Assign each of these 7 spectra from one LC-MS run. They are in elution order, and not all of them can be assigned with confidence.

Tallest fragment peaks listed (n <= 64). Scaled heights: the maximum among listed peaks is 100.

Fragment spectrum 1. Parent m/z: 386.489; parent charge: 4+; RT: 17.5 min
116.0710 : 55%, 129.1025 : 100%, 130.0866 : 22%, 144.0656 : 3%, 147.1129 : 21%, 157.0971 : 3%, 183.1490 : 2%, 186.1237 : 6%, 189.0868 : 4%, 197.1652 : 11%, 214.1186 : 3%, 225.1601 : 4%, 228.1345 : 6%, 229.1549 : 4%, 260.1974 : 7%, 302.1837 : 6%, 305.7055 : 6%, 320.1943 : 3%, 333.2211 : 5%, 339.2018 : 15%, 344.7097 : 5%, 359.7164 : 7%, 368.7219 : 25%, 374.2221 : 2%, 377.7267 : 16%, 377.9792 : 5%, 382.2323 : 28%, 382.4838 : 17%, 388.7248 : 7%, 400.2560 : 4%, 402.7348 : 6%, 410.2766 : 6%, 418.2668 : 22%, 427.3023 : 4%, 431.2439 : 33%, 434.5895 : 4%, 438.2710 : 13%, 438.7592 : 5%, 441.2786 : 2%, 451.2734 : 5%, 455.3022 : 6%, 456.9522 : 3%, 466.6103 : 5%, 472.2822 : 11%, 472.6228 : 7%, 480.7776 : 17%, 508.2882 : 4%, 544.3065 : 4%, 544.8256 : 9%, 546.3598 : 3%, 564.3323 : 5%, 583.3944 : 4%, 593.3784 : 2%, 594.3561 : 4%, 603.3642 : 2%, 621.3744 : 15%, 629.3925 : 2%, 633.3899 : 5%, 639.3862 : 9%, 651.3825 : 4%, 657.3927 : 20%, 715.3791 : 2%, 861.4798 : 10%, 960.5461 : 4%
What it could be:
  KINVKVGGNSKGTLK: 99%
Elemental formula: C67H123N21O20
Cleavages seen: 13 of 14
Assignments:
y_1 +K	147.1129
y_2 +L	260.1974
y_4 +GT	418.2668
y_5 +K	546.3598
y_6 +S	633.3899
y_7(2+) +N	374.2221
y_8(2+) +G	402.7348
y_9 +G	861.4798
y_9(2+)	431.2439
y_10 +V	960.5461
y_10(2+)	480.7776
y_11(2+) +K	544.8256
y_12(2+) +V	594.3561
y_13(2+) +N	651.3825
y_13(3+)	434.5895
y_14(3+) +I	472.2822
b_4	455.3022
b_5 +K	583.3944
y_1-H2O	129.1025
y_1-NH3	130.0866
y_4-H2O	400.2560
b_2-NH3	225.1601
b_3-NH3	339.2018
b_4-NH3	438.2710
b_6-NH3(2+)	333.2211
a_4	427.3023
p-NH3(4+)	382.2323
int VGG	214.1186
p-NH3(4+) M+1	382.4838

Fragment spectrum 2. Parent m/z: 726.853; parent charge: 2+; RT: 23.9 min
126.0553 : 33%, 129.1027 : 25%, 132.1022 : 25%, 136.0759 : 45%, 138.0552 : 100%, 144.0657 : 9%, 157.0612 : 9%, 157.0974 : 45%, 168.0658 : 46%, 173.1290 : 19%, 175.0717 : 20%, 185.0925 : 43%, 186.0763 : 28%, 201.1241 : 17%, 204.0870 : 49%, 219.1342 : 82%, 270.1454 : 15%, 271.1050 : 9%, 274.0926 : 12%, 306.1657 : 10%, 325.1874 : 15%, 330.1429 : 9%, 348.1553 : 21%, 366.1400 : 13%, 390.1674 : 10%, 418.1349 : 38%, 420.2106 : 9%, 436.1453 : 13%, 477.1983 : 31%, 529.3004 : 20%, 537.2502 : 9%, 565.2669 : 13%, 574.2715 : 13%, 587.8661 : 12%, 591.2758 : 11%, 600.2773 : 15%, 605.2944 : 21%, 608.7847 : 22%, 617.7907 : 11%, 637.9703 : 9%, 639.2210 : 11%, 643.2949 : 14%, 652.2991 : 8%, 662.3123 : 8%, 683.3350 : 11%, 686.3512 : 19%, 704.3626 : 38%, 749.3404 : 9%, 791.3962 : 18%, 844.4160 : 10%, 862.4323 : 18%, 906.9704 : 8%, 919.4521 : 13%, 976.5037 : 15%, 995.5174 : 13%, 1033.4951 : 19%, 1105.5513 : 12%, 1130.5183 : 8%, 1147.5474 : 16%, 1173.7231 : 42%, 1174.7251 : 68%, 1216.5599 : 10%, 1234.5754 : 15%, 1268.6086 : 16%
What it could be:
  SPYEKVSAGNGGSSL: 99%
Elemental formula: C61H97N17O24
Cleavages seen: 13 of 14
Assignments:
y_1 +L	132.1022
y_2 +S	219.1342
y_3 +S	306.1657
y_5 +GG	420.2106
y_7 +GN	591.2758
y_8 +A	662.3123
y_9 +S	749.3404
y_11 +KV	976.5037
y_12 +E	1105.5513
y_13 +Y	1268.6086
y_14(2+) +P	683.3350
b_2 +SP	185.0925
b_3 +Y	348.1553
b_4 +E	477.1983
b_5 +K	605.2944
b_6 +V	704.3626
b_7 +S	791.3962
b_8 +A	862.4323
b_9 +G	919.4521
b_10 +N	1033.4951
b_12 +GG	1147.5474
b_12(2+)	574.2715
b_13 +S	1234.5754
b_13(2+)	617.7907
y_2-H2O	201.1241
b_3-H2O	330.1429
b_6-H2O	686.3512
b_8-H2O	844.4160
b_11-NH3(2+)	537.2502
b_12-NH3	1130.5183
b_12-H2O(2+)	565.2669
b_13-H2O	1216.5599
b_13-H2O(2+)	608.7847
b_14-H2O(2+)	652.2991
a_2	157.0974
int SS-H2O	157.0612
int SS	175.0717
int PYE	390.1674
imm. Y	136.0759

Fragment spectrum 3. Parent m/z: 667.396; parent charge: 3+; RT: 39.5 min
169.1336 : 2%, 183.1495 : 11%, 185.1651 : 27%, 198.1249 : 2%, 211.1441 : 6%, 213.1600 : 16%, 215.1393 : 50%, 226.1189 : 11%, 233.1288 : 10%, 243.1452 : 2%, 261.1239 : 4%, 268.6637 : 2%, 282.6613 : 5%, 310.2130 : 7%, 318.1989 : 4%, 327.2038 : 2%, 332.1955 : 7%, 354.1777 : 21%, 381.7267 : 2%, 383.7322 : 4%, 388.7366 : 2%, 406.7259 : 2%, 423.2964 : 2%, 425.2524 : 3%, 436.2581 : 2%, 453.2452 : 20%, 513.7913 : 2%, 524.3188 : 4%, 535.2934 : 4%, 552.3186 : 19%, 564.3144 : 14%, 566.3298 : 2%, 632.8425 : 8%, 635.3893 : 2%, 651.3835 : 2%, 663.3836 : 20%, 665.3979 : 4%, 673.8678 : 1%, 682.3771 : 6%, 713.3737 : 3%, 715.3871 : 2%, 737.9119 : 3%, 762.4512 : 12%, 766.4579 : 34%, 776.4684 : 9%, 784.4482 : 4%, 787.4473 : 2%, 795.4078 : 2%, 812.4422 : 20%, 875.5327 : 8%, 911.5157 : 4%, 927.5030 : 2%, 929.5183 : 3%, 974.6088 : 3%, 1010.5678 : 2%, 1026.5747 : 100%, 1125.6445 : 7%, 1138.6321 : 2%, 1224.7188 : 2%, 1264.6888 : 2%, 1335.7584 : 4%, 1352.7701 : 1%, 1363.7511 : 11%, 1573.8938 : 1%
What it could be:
  VLPIPQQVVPYPQRAVPV: 99%
Elemental formula: C95H154N24O23
Cleavages seen: 10 of 17
Assignments:
y_2 +PV	215.1393
y_7	766.4579
y_7(2+)	383.7322
y_8 +Y	929.5183
y_9 +P	1026.5747
y_9(2+)	513.7913
y_10 +V	1125.6445
y_11 +V	1224.7188
y_12 +Q	1352.7701
b_2 +VL	213.1600
b_3 +P	310.2130
b_4 +I	423.2964
b_7 +PQQ	776.4684
b_8 +V	875.5327
b_9 +V	974.6088
y_5-NH3	524.3188
a_2	185.1651
int LP-CO	183.1495
int PQ-CO	198.1249
int LP	211.1441
int PQ	226.1189
int PY-CO	233.1288
int PY	261.1239
int QVV	327.2038
int PQQ	354.1777
int PIPQ	436.2581
int PQQV	453.2452
int PQQVV	552.3186
int PIPQQ	564.3144
int PIPQQV	663.3836
int PYPQRA	713.3737

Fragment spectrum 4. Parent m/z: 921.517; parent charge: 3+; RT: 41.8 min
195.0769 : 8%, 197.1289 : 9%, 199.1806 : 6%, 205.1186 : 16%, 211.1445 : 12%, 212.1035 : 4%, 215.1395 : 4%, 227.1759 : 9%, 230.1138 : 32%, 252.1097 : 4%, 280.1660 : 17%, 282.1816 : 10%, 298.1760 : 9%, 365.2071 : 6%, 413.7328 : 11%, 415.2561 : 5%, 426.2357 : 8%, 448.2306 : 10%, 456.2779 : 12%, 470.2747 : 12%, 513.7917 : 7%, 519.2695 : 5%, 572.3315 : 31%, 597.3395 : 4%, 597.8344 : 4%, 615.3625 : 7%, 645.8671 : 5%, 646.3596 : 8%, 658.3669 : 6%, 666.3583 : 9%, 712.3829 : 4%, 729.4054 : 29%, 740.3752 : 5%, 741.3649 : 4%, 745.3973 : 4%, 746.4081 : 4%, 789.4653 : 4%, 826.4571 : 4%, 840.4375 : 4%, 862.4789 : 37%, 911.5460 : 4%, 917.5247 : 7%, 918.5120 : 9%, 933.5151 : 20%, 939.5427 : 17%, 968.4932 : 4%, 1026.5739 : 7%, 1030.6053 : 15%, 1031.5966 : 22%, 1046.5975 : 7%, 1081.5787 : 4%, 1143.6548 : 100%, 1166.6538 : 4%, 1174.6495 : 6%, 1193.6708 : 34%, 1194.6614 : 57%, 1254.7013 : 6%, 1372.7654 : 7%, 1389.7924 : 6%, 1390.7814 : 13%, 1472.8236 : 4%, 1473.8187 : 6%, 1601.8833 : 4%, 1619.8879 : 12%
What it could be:
  LLLNPTHQ(+0.98)IYPVTQPLAPVHNPISV: 70%
  LLLNPTHQIYPVTQ(+0.98)PLAPVHNPISV: 10%
  LLLN(+0.98)PTHQIYPVTQPLAPVHNPISV: 10%
  LLLNPTHQIYPVTQPLAPVHNPISV selected as M+1: 10%
Assignments for the leading candidate:
y_2 +SV	205.1186
y_4 +PI	415.2561
y_6 +HN	666.3583
y_8 +PV	862.4789
y_9 +A	933.5151
y_10 +L	1046.5975
y_11 +P	1143.6548
y_11(2+)	572.3315
y_13 +TQ	1372.7654
b_2 +LL	227.1759
b_7	789.4653
b_8 +Q(+0.98)	918.5120
b_9 +I	1031.5966
b_10 +Y	1194.6614
b_10(2+)	597.8344
b_11(2+) +P	646.3596
b_12 +V	1390.7814
b_13(2+) +T	746.4081
b_14 +Q	1619.8879
b_21(2+)	1174.6495
y_12-NH3	1254.7013
b_13-H2O	1473.8187
b_14-H2O	1601.8833
a_2	199.1806
a_10	1166.6538
int PV	197.1289
int PL	211.1445
int NP	212.1035
int TQ	230.1138
int HN	252.1097
int PVT-H2O	280.1660
int PLA	282.1816
int PVT	298.1760
int LNPT	426.2357
int PVHN	448.2306
int PLAPVH	615.3625
int PVHNPI	658.3669

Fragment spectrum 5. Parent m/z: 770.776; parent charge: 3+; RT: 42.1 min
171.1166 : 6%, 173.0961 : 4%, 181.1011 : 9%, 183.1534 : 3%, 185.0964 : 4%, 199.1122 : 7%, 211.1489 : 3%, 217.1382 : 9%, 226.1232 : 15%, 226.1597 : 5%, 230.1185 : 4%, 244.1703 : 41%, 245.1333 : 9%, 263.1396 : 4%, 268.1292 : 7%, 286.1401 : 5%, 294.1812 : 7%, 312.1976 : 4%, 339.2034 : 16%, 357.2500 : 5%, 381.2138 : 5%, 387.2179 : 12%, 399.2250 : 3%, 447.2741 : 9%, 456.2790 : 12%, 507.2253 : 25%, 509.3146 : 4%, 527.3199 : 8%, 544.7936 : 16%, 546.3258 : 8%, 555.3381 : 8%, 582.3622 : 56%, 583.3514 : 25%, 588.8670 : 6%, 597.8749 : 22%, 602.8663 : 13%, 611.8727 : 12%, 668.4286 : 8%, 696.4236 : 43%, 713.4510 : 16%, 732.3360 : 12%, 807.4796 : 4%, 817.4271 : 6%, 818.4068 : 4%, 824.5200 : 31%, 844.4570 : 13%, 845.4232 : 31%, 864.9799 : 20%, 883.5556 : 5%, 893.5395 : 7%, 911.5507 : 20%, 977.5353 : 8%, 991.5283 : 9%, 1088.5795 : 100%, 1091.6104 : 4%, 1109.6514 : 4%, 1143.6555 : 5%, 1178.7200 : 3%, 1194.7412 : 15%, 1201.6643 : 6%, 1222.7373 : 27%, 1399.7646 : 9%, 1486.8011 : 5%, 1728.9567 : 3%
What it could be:
  RVMPVLKSPTIPFFDPQIPK: 99%
Elemental formula: C110H176N26O26S
Cleavages seen: 10 of 19
Assignments:
y_3 +IPK	357.2500
y_5 +PQ	582.3622
y_7 +FD	844.4570
y_8 +F	991.5283
y_9 +P	1088.5795
y_9(2+)	544.7936
y_10 +I	1201.6643
y_12 +PT	1399.7646
y_13 +S	1486.8011
b_3 +RVM	387.2179
b_6 +PVL	696.4236
b_7 +K	824.5200
b_8 +S	911.5507
b_8(2+)	456.2790
b_10 +PT	1109.6514
b_11 +I	1222.7373
b_11(2+)	611.8727
b_15	1728.9567
b_15(2+)	864.9799
b_17(2+) +PQ	977.5353
b_8-H2O	893.5395
b_8-H2O(2+)	447.2741
b_10-H2O(2+)	546.3258
b_11-H2O(2+)	602.8663
a_6	668.4286
a_8	883.5556
a_11	1194.7412
int SPT-H2O	268.1292
int SPT	286.1401
int PQI	339.2034
int SPTI	399.2250
int PFFD	507.2253
int PFFDPQ	732.3360

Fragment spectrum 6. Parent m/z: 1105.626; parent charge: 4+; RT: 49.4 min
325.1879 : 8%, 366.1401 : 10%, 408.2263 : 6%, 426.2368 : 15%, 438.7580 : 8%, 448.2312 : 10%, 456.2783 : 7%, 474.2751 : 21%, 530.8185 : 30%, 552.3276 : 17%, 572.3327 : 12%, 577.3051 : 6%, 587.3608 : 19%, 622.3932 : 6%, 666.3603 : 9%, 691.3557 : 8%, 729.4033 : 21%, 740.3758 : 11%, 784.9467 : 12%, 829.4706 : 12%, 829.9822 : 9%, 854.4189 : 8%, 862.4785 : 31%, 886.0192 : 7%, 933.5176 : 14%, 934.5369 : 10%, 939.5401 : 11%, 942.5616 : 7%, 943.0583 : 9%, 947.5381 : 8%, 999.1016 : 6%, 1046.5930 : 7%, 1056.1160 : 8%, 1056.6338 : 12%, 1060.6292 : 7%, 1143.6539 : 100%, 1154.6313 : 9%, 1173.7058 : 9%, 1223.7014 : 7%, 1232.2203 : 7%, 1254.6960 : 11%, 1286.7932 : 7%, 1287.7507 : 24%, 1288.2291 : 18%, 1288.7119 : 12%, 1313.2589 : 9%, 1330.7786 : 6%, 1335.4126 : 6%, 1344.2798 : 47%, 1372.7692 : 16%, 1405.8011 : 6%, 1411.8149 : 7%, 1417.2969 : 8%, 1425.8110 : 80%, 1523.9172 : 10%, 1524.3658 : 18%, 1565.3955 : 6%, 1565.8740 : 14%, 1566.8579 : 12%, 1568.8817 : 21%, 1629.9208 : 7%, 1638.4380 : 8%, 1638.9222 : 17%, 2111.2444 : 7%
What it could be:
  PQRAVPVQALLLNQELLLNPTHQIYPVTQPLAPVHNPISV selected as M+1: 90%
Elemental formula: C203H329N55O55
Cleavages seen: 22 of 39
Assignments:
y_6	666.3603
y_8 +PV	862.4785
y_9 +A	933.5176
y_10 +L	1046.5930
y_11 +P	1143.6539
y_11(2+)	572.3327
y_13 +TQ	1372.7692
y_15 +PV	1568.8817
y_15(2+)	784.9467
y_21(2+)	1154.6313
y_28(2+)	1566.8579
b_5	552.3276
b_8(2+) +PVQ	438.7580
b_9 +A	947.5381
b_9(2+)	474.2751
b_10 +L	1060.6292
b_10(2+)	530.8185
b_11 +L	1173.7058
b_11(2+)	587.3608
b_12 +L	1286.7932
b_15(2+) +NQE	829.4706
b_16(2+) +L	886.0192
b_17(2+) +L	942.5616
b_18(2+) +L	999.1016
b_19 +N	2111.2444
b_19(2+)	1056.1160
b_22(2+) +PTH	1223.7014
b_23(2+) +Q	1287.7507
b_24(2+) +I	1344.2798
b_25(2+) +Y	1425.8110
b_29(2+)	1638.4380
b_36(3+)	1335.4126
y_12-NH3	1254.6960
b_25-NH3(2+)	1417.2969
b_28-H2O(2+)	1565.3955
b_28-NH3(2+)	1565.8740
b_29-NH3(2+)	1629.9208
int PVQ	325.1879
int LNPT	426.2368
int PVHN	448.2312
int PVQALL	622.3932
int PTHQIY	740.3758
b_17(2+) M+1	943.0583

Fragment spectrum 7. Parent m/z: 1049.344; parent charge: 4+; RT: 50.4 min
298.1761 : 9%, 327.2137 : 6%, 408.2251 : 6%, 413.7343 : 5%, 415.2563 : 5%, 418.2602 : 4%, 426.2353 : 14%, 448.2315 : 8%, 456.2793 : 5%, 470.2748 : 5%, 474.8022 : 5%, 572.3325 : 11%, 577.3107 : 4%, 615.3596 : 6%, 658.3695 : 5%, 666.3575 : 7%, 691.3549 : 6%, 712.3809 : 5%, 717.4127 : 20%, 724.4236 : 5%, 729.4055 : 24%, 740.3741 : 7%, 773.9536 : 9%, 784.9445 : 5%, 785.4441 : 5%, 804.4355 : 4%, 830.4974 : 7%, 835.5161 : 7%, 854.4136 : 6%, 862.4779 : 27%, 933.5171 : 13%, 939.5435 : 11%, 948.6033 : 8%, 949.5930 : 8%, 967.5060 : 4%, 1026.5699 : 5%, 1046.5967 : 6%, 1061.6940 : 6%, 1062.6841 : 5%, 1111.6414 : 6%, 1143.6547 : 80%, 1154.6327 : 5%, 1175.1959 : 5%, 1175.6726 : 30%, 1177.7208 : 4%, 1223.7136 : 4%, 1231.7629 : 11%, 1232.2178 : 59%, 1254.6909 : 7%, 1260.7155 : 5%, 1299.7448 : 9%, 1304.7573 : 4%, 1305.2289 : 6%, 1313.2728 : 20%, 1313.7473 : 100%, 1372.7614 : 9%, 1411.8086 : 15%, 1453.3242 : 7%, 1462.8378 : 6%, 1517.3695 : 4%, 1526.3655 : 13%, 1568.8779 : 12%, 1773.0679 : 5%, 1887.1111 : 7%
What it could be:
  RAVPVQALLLN(+0.98)QELLLNPTHQIYPVTQPLAPVHNPISV: 60%
  RAVPVQALLLNQ(+0.98)ELLLNPTHQIYPVTQPLAPVHNPISV: 40%
Assignments for the leading candidate:
y_4	415.2563
y_6 +HN	666.3575
y_8 +PV	862.4779
y_9 +A	933.5171
y_10 +L	1046.5967
y_11 +P	1143.6547
y_11(2+)	572.3325
y_13 +TQ	1372.7614
y_15 +PV	1568.8779
y_15(2+)	784.9445
y_21(2+)	1154.6327
b_3 +RAV	327.2137
b_8	835.5161
b_8(2+)	418.2602
b_9 +L	948.6033
b_9(2+)	474.8022
b_10 +L	1061.6940
b_12 +N(+0.98)Q	1304.7573
b_13(2+) +E	717.4127
b_14(2+) +L	773.9536
b_15(2+) +L	830.4974
b_16 +L	1773.0679
b_17 +N	1887.1111
b_20(2+) +PTH	1111.6414
b_21(2+) +Q	1175.6726
b_22(2+) +I	1232.2178
b_23(2+) +Y	1313.7473
b_25(2+) +PV	1411.8086
b_27(2+) +TQ	1526.3655
b_34(3+)	1260.7155
y_12-NH3	1254.6909
b_22-NH3(2+)	1223.7136
b_23-NH3(2+)	1305.2289
b_26-H2O(2+)	1453.3242
b_27-H2O(2+)	1517.3695
int PVT	298.1761
int LNPT	426.2353
int PVHN	448.2315
int PTHQI	577.3107
int PLAPVH	615.3596
int PVHNPI	658.3695
int PTHQIY	740.3741
y_15(2+) M+1	785.4441

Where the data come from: The material is from Homo sapiens. Conditions of this sample: material: breast milk. The spectra were recorded with HCD fragmentation.